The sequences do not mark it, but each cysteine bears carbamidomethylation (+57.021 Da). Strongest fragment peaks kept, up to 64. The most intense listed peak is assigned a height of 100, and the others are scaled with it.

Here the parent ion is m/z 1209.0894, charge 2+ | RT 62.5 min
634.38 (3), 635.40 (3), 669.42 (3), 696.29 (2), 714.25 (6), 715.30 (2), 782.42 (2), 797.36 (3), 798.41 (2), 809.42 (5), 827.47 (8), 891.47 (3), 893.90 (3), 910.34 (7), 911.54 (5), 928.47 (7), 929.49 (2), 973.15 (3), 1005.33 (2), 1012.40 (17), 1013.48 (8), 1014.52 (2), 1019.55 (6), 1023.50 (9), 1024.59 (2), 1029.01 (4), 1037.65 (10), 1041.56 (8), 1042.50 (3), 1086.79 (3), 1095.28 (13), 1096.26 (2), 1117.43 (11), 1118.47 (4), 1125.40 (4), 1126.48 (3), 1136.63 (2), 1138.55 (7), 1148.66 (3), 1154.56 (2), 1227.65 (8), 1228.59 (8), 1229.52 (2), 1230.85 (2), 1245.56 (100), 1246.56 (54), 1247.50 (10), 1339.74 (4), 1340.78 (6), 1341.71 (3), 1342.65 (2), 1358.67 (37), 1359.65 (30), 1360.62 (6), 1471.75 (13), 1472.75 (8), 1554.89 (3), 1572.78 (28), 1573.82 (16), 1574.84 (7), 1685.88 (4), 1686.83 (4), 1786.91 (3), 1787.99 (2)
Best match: IDDESATITIIPEQQEREDSK - 99%
Intensity explained: 71%
Backbone bonds with an ion: 13 of 20
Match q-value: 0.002
Measured neutral mass: 2416.164 Da
Identified fragments: 634.38 -> y5; 714.25 -> b7-H2O; 827.47 -> b8-H2O; 891.47 -> y7; 928.47 -> b9-H2O; 973.15 -> y17++; 1019.55 -> y8; 1037.65 -> y18++; 1041.56 -> b10-H2O; 1042.50 -> b10-H2O M+1; 1095.28 -> y19++; 1148.66 -> y9; 1154.56 -> b11-H2O; 1227.65 -> y10-H2O; 1228.59 -> y10-NH3; 1229.52 -> y10-NH3 M+1; 1245.56 -> y10; 1246.56 -> y10 M+1; 1358.67 -> y11; 1359.65 -> y11 M+1; 1471.75 -> y12; 1472.75 -> y12 M+1; 1554.89 -> y13-H2O; 1572.78 -> y13; 1573.82 -> y13 M+1; 1685.88 -> y14; 1686.83 -> y14 M+1; 1786.91 -> y15; 1787.99 -> y15 M+1

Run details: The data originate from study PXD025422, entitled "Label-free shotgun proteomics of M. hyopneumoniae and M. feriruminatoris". Species listed for the study: Mesomycoplasma hyopneumoniae 232 and Mycoplasma feriruminatoris. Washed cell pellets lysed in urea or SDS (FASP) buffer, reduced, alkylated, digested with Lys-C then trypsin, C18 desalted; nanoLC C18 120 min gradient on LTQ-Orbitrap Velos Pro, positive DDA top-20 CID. Experimental condition: strain: 232; material: cells; medium: Hayflick medium without glucose with 0.5% sodium pyruvate; time: 48 h growth. Digestion protease: trypsin. Mass spectrometer: LTQ Orbitrap Velos. Fragmentation method: CID. The fragment scans are low resolution (about ±0.5 m/z).